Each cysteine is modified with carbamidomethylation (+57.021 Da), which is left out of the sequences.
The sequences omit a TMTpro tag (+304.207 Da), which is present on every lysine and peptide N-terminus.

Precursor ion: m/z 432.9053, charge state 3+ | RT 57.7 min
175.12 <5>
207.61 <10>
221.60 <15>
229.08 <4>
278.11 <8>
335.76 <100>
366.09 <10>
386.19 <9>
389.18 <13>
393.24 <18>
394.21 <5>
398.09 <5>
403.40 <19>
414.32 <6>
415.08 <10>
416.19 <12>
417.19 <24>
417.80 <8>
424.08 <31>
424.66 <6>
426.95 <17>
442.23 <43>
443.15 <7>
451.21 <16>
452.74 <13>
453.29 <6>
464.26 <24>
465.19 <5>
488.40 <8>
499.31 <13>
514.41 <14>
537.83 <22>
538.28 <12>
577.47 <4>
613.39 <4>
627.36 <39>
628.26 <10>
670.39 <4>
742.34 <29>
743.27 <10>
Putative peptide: HLDYAAFR, near certain
Molecular formula: C54[13C]7H90N14[15N]2O15 | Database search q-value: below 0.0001 | Neutral mass: 1295.694 Da
Peak identities: y1 175.12 | y3 393.24 | y4 464.26 | y5 627.36 | y6 742.34 | b1 442.23 | b1(2+) 221.60 | b2(2+) 278.11 | b3 670.39 | b3(2+) 335.76 | b4(2+) 417.19 | b5(2+) 452.74 | b6(2+) 488.40 | a1 414.32 | precursor-H2O(3+) 426.95 | y3 isotope 394.21 | b1 isotope 443.15 | y4 isotope 465.19 | y5 isotope 628.26 | y6 isotope 743.27

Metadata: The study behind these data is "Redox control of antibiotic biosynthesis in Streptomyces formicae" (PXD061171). Material from Streptomyces formicae was analysed. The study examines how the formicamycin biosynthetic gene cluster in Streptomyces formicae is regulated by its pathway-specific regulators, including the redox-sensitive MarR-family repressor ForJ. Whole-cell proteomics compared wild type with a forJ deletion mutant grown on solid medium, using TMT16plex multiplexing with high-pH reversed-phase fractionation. The sample: material: whole-cell biomass; medium: SFM agar; time: 5 days growth. Peptides were generated by digestion with trypsin. The instrument was Orbitrap Eclipse, and the fragmentation method was CID. Fragment masses are of low resolution, good to about 0.5 m/z.